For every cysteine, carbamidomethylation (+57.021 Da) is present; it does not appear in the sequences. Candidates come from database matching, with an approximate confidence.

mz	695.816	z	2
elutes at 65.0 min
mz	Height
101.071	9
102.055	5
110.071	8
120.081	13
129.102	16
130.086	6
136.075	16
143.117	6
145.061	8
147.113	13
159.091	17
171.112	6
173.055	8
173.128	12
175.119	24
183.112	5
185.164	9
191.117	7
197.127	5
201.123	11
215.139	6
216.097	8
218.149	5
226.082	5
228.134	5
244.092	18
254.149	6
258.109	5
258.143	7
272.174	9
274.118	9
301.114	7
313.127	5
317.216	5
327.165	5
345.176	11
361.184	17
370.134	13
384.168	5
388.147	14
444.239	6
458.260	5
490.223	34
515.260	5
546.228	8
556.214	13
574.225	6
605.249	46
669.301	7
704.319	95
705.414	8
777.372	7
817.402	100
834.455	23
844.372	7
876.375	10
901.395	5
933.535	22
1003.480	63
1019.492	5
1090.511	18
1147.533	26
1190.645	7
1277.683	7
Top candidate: GDAGSWIVDEGER (99%)
Elemental formula: C58H87N17O23
Calculated mass: 1389.6161 Da
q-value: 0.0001
Neutral mass: 1389.617 Da
Ions assigned: 817.402: y_7; 704.319: y_6; 1003.480: y_8; 605.249: y_5; 490.223: y_4; 1147.533: y_10; 175.119: y_1; 1090.511: y_9; 244.092: b_3; 361.184: y_3; 159.091: imm(W); 388.147: b_5; 556.214: b_6-H2O; 370.134: b_5-H2O; 274.118: int SW; 173.055: b_2; 216.097: a_3; 546.228: a_6; 145.061: a_2; 669.301: b_7-H2O; 301.114: b_4; 574.225: b_6; 102.055: imm(E); 901.395: b_9; 226.082: b_3-H2O
Another precursor seems to contribute: ISSGLVETSSIVAK, 2+, precursor 695.89. Ions: 147.113: y_1; 201.123: b_2; 218.149: y_2; 317.216: y_3; 345.176: b_4; 458.260: b_5; 705.414: y_7; 834.455: y_8; 1277.683: y_13

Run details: Origin (species): Marchantia polymorpha. Sample details: run type: fraction series; material: thallus with rhizoids; pooled conditions: Tak-1, Tak-2, Mpfer-1, Mpmri-1; extract: strong cation exchange fractionation; fraction: SCX fraction 5. The digesting enzyme was trypsin. Instrument = Q Exactive Plus; fragmentation = HCD.